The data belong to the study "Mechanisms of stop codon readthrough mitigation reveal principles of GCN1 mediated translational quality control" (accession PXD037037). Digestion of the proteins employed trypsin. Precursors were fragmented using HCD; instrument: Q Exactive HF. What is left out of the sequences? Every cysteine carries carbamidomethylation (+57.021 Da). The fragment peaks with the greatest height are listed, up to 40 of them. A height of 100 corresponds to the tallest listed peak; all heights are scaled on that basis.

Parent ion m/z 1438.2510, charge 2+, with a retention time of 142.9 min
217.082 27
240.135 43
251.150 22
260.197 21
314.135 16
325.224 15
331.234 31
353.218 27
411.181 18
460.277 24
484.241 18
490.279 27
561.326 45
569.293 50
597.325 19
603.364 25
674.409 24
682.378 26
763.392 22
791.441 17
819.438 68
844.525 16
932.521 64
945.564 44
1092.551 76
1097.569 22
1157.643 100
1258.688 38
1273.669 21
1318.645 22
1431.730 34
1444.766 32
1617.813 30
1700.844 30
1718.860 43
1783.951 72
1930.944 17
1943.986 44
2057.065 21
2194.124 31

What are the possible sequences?
SEIPAAIHLCPEIWTPDTGLLTEALK
Match confidence: 99%

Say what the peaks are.
217.082 is b2, 240.135 is int PAA, 251.150 is int IH, 260.197 is y2, 314.135 is int TPD, 331.234 is y3, 353.218 is int IPAA, 411.181 is int HLC, 460.277 is y4, 484.241 is int PDTGL, 490.279 is int PAAIH, 561.326 is y5, 569.293 is b6, 597.325 is int PDTGLL, 603.364 is int PAAIHL, 674.409 is y6, 682.378 is b7, 791.441 is a8, 819.438 is b8, 932.521 is b9, 945.564 is y9, 1092.551 is b10, 1097.569 is y19++, 1157.643 is y11, 1258.688 is y12, 1273.669 is y23++, 1318.645 is b12, 1431.730 is b13, 1444.766 is y13, 1617.813 is b14, 1700.844 is b15-H2O, 1718.860 is b15, 1783.951 is y16, 1930.944 is b17, 1943.986 is y17, 2057.065 is y18, 2194.124 is y19